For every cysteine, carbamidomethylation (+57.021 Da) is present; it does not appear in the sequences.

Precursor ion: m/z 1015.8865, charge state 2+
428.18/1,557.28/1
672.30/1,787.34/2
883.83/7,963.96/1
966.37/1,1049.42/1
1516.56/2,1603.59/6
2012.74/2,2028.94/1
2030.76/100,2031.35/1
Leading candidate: TYYSCCFDFDDHCLK
ID confidence: firm
Molecular formula: C88H119N21O29S3; Calculated mass: 2029.7645 Da; Backbone bonds with an ion: 7 of 14; Protein match: Ectonucleotide pyrophosphatase/phosphodiesterase 2 (LOC116055694, A0A8C9XMB3); Location: 76-90; Order taken from the database: T1-Y2, C5-F7, D8-F9, H12-K15
Explained peaks:
557.28 y4
672.30 y5
787.34 y6
1049.42 y8
1516.56 y11
1603.59 y12
883.83 y13 2+
428.18 b3
2030.76 prec

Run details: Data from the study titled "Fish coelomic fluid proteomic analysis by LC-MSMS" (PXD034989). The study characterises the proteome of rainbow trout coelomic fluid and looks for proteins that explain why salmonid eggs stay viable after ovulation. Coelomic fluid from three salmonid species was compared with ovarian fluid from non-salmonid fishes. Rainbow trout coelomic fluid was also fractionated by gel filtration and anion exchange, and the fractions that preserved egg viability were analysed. Proteolysis: trypsin. Which instrument? timsTOF Pro.